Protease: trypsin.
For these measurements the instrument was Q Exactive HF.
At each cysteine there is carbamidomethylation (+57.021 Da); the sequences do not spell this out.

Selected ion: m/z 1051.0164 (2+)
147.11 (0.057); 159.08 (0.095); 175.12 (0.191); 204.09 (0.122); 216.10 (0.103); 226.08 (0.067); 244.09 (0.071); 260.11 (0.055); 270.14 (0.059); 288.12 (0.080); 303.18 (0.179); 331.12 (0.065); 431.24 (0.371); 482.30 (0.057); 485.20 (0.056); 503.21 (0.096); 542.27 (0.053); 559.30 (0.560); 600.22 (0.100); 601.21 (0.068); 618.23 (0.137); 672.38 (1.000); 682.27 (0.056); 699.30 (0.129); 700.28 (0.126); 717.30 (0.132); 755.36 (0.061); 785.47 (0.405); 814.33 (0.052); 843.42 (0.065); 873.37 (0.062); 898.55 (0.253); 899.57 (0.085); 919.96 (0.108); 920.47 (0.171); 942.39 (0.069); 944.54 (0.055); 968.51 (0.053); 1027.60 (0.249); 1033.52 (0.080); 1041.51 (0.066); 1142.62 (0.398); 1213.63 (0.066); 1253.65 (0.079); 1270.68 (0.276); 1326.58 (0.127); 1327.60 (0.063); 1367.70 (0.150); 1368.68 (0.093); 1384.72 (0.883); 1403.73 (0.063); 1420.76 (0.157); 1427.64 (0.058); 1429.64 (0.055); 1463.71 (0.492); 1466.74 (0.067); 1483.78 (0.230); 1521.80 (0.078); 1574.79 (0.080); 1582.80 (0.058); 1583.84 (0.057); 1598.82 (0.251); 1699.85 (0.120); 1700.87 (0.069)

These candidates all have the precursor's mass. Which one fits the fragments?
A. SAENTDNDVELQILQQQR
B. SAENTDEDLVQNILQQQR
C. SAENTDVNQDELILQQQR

C, i.e. SAENTDVNQDELILQQQR.

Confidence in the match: 0.99
Annotated peaks: 672.38 is y5 | 1384.72 is y11 | 559.30 is y4 | 785.47 is y6 | 1142.62 is y9 | 431.24 is y3 | 1270.68 is y10 | 898.55 is y7 | 1598.82 is y13 | 1027.60 is y8 | 1483.78 is y12 | 175.12 is y1 | 303.18 is y2 | 1367.70 is y11-NH3 | 618.23 is b6 | 717.30 is b7 | 699.30 is b7-H2O | 700.28 is b7-NH3 | 1699.85 is y14 | 216.10 is internal NT | 600.22 is b6-H2O | 503.21 is b5 | 159.08 is b2 | 288.12 is b3 | 1253.65 is y10-NH3 | 244.09 is internal EN | 942.39 is b9-NH3 | 601.21 is b6-NH3 | 226.08 is internal EN-H2O | 331.12 is internal NTD | 485.20 is b5-H2O | 1429.64 is b13 | 542.27 is y4-NH3 | 814.33 is b8-NH3